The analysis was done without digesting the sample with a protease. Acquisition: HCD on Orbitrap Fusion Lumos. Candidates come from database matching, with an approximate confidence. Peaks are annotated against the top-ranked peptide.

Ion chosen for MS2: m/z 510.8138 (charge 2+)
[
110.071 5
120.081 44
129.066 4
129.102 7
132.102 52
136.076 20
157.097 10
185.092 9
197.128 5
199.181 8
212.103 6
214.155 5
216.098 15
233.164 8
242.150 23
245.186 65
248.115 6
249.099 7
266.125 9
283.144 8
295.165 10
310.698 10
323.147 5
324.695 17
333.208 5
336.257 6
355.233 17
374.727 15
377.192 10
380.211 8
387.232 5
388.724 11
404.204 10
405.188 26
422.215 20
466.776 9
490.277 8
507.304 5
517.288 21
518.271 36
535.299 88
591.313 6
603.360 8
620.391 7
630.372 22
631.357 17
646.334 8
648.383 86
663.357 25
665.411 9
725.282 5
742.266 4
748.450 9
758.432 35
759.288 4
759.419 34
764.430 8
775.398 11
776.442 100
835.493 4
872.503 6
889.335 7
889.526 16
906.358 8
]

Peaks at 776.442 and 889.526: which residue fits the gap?
The observed gap, 113.084, agrees with the residue mass of leucine or isoleucine (L/I), 113.084.

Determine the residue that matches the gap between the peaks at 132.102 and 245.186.
The match is leucine or isoleucine (L/I): gap 113.084, residue mass 113.084.

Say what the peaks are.
110.071  imm H
129.102  int(GV-CO)
132.102  y_1
157.097  int(GV)
214.155  int(IQ-CO)
242.150  int(IQ)
245.186  y_2
248.115  b_2-H2O
249.099  b_2-NH3
266.125  b_2
323.147  b_3
324.695  b_6 2+
355.233  y_3-H2O
380.211  b_7-NH3 2+
388.724  b_7 2+
404.204  b_4-H2O
405.188  b_4-NH3
422.215  b_4
507.304  a_5
517.288  b_5-H2O
518.271  b_5-NH3
535.299  b_5
620.391  a_6
630.372  b_6-H2O
631.357  b_6-NH3
648.383  b_6
748.450  a_7
758.432  b_7-H2O
759.419  b_7-NH3
776.442  b_7
872.503  b_8-NH3
889.526  b_8

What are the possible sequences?
QHGVIIQLL - confident